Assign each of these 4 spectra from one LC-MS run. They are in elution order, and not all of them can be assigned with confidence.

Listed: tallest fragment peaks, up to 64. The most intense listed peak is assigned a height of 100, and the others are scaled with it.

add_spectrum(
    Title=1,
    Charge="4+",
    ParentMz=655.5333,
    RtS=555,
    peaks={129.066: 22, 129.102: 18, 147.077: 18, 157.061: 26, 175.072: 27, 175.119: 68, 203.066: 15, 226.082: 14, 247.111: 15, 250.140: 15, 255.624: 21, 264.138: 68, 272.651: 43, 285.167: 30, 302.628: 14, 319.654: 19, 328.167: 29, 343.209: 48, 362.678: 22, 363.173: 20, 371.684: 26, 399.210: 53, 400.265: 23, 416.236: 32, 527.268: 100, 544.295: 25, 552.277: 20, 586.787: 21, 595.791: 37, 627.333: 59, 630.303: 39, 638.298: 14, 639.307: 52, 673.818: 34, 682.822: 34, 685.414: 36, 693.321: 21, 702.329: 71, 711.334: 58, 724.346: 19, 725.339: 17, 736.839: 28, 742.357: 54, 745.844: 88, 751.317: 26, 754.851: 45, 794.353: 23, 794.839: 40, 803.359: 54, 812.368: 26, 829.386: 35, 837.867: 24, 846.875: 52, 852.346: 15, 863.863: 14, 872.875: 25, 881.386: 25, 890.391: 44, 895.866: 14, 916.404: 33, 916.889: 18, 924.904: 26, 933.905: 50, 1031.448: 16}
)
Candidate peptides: {"RQNQQSSSDSGSS(+79.97)SSSEDERPKR": "very low, 30%", "RQNQQSSSDSGSSS(+79.97)SSEDERPKR": "very low, 30%", "RQNQQSSSDSGS(+79.97)SSSSEDERPKR": "very low, 25%"}
The doubt is over which residue is modified.
What each peak is, assuming the first: 147.077 -> SS-CO internal, 157.061 -> SS-H2O internal, 175.072 -> SS internal, 175.119 -> y1, 203.066 -> SD internal, 255.624 -> b4-NH3 2+, 264.138 -> b4 2+, 285.167 -> b2, 319.654 -> b5-NH3 2+, 328.167 -> b5 2+, 343.209 -> y5 2+, 362.678 -> b6-H2O 2+, 363.173 -> b6-NH3 2+, 371.684 -> b6 2+, 399.210 -> b3, 400.265 -> y3, 527.268 -> b4, 552.277 -> y9 2+, 586.787 -> y10-H2O 2+, 595.791 -> y10 2+, 630.303 -> y11-H3PO4 2+, 638.298 -> b5-NH3, 673.818 -> y12-H3PO4 2+, 685.414 -> y5, 702.329 -> y13-H3PO4 2+, 724.346 -> b6-H2O, 742.357 -> b6, 745.844 -> y14-H3PO4 2+, 751.317 -> y13 2+, 794.839 -> y14 2+, 803.359 -> y15-H3PO4 2+, 812.368 -> b7-NH3, 829.386 -> b7, 846.875 -> y16-H3PO4 2+, 852.346 -> y15 2+, 890.391 -> y17-H3PO4 2+, 895.866 -> y16 2+, 933.905 -> y18-H3PO4 2+, 1031.448 -> b9

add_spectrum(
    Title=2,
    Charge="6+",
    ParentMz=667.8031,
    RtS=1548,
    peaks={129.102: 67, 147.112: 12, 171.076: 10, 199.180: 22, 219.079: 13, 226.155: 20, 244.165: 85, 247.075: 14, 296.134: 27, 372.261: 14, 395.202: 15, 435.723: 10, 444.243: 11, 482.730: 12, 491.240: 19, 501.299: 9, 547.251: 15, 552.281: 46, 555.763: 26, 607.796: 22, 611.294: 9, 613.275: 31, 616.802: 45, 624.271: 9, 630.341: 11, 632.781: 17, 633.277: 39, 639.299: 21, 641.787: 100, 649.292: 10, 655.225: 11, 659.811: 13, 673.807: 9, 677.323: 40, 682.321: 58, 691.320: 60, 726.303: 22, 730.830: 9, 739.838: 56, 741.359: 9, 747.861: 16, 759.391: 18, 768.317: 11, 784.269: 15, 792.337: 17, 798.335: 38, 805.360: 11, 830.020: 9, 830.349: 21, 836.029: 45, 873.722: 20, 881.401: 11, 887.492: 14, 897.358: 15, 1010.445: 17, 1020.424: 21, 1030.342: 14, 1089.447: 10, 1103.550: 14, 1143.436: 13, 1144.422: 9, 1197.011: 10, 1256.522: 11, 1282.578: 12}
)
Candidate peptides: {"TGHVKDTNQEDGVIISEHGEDEMDMESEKEEEKPK via the M+2 peak": "very high, 99%"}
Molecular formula: C163H259N45O68S2 | Stretches of unproven order: T1-H3, K5-Q9, S16-E17, G19-E22, S27-E28
What each peak is: 129.102 -> y1-H2O, 147.112 -> y1, 219.079 -> MD-CO internal, 226.155 -> y2-H2O, 244.165 -> y2, 247.075 -> MD internal, 296.134 -> b3, 372.261 -> y3, 395.202 -> b4, 444.243 -> y7 2+, 482.730 -> b9-NH3 2+, 491.240 -> b9 2+, 501.299 -> y4, 547.251 -> b10-NH3 2+, 552.281 -> y9 2+, 555.763 -> b10 2+, 607.796 -> y10-H2O 2+, 613.275 -> b11 2+, 616.802 -> y10 2+, 630.341 -> y5, 632.781 -> b12-H2O 2+, 633.277 -> b12-NH3 2+, 641.787 -> b12 2+, 673.807 -> y11-NH3 2+, 682.321 -> y11 2+, 691.320 -> b13 2+, 726.303 -> y18 3+, 730.830 -> y12-H2O 2+, 739.838 -> y12 2+, 747.861 -> b14 2+, 759.391 -> y6, 798.335 -> y20 3+, 805.360 -> y13 2+, 836.029 -> y21 3+, 873.722 -> y22 3+, 887.492 -> y7, 1020.424 -> y17 2+, 1103.550 -> y9, 1197.011 -> y20 2+, 1282.578 -> b12

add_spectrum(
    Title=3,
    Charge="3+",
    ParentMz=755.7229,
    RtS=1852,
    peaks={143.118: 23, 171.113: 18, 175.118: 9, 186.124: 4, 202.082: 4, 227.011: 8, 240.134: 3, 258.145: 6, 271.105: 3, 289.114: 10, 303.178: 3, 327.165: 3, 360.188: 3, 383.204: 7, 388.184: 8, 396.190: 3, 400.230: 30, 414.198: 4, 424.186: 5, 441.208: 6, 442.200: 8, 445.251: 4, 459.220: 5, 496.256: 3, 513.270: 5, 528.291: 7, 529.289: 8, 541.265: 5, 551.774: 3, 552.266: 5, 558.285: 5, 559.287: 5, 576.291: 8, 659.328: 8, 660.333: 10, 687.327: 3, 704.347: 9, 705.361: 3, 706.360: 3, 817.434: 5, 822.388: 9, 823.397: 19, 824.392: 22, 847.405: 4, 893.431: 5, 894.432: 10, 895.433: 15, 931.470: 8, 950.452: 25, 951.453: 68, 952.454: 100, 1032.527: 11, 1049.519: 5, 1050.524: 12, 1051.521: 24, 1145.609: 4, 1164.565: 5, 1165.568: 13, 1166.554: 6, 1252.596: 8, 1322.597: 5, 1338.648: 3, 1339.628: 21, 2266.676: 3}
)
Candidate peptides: {"(+57.02)-QTIAHQQQQLTNLQMAAQR": "very low, 30%", "QTIAH(+57.02)QQQQLTNLQMAAQR": "very low, 10%"}
The doubt is over which residue is modified.
What each peak is, assuming the first: 175.118 -> y1, 303.178 -> y2, 445.251 -> y4, 551.774 -> b9-H2O 2+, 552.266 -> b9-NH3 2+, 576.291 -> y5, 659.328 -> b11-NH3 2+, 687.327 -> y6-NH3, 704.347 -> y6, 817.434 -> y7, 847.405 -> b7-NH3, 931.470 -> y8, 1032.527 -> y9, 1145.609 -> y10

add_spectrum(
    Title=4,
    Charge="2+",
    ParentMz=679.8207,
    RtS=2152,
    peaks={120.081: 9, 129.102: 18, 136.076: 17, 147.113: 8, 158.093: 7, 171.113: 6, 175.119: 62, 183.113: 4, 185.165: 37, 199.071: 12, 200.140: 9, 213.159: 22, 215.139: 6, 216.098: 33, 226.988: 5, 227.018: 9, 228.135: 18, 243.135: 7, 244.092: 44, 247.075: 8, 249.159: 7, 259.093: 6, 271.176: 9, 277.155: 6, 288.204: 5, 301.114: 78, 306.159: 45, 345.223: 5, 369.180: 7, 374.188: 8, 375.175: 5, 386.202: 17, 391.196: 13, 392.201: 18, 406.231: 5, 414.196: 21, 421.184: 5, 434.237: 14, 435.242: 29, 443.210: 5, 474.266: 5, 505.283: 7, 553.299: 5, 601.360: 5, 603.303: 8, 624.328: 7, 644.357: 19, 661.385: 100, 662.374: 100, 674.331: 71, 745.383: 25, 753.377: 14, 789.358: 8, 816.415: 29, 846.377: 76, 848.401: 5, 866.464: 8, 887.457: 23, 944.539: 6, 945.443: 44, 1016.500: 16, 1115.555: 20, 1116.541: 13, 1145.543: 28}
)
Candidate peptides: {"(+57.02)-GEGLVGDGPVDMR": "low, 60%", "GE(+57.02)GLVGDGPVDMR": "very low, 10%"}
The doubt is over which residue is modified.
What each peak is, assuming the first: 158.093 -> y1-NH3, 175.119 -> y1, 216.098 -> a2, 244.092 -> b2, 301.114 -> b3, 306.159 -> y2, 369.180 -> DGPV internal, 386.202 -> a4, 414.196 -> b4, 421.184 -> y3, 674.331 -> y6, 789.358 -> y7, 846.377 -> y8, 945.443 -> y9, 1115.555 -> y11

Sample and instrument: The sample analysed here came from Homo sapiens. Protein digestion was performed with trypsin. Instrument: Orbitrap Exploris 480; fragmentation: HCD.